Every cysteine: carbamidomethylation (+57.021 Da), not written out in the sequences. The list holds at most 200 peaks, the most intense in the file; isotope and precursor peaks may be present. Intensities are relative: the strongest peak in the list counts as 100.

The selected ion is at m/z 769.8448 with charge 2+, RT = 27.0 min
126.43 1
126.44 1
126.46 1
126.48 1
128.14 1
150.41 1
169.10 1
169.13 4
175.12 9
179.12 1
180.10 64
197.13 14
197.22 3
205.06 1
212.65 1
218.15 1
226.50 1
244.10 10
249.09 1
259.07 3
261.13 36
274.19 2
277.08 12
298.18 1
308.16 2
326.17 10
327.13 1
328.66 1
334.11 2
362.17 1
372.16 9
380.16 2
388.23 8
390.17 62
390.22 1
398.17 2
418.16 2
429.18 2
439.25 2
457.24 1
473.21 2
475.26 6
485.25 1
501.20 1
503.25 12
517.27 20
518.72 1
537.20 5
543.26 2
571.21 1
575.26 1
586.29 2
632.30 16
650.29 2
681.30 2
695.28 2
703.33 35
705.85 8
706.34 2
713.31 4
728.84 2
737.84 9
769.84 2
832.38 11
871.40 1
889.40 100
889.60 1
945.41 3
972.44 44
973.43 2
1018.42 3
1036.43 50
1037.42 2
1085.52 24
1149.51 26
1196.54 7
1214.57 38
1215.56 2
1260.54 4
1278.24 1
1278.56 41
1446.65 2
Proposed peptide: IM(ox)ELM(ox)GEADENVR (99%)
Theoretical neutral mass: 1537.6752 Da; Precursor error: -0.1 ppm; Share of listed intensity explained: 81%; Backbone bonds with an ion: 12 of 12; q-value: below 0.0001; Protein: V-type proton ATPase subunit H (SMACR_04272, A0A8S9A232); Position in protein: 451-463; Organism: Sordaria macrospora; Neutral mass: 1537.675 Da; Order not shown by the fragments: none
Identified fragments: 175.12 -> y1, 274.19 -> y2, 388.23 -> y3, 517.27 -> y4, 632.30 -> y5, 703.33 -> y6, 832.38 -> y7, 889.40 -> y8, 1036.43 -> y9, 518.72 -> y9++, 1149.51 -> y10, 575.26 -> y10++, 1278.56 -> y11, 713.31 -> y12++, 261.13 -> b2, 390.17 -> b3, 503.25 -> b4, 650.29 -> b5, 871.40 -> y8-H2O, 972.44 -> y9-CH4SO, 1018.42 -> y9-H2O, 1085.52 -> y10-CH4SO, 543.26 -> y10-CH4SO++, 1214.57 -> y11-CH4SO, 681.30 -> y12-CH4SO++, 197.13 -> b2-CH4SO, 326.17 -> b3-CH4SO, 372.16 -> b3-H2O, 439.25 -> b4-CH4SO, 485.25 -> b4-H2O, 586.29 -> b5-CH4SO, 362.17 -> a3, 475.26 -> a4, 737.84 -> precursor-CH4SO++, 769.84 -> precursor++, 205.06 -> M(ox)G internal, 249.09 -> M(ox)E-CO internal, 259.07 -> M(ox)E-H2O internal, 277.08 -> M(ox)E internal, 334.11 -> M(ox)GE internal, 537.20 -> M(ox)ELM(ox) internal

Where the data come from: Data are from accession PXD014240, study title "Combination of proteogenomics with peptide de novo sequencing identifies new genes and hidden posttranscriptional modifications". Source species: Sordaria macrospora. Sample details: strain: R19027 (wild type); genotype: wild type; genome: PRJNA391581; material: mycelium; time: 7 days; medium: BMM liquid medium; method: trypsin digestion, pH 8. Proteins were digested with trypsin.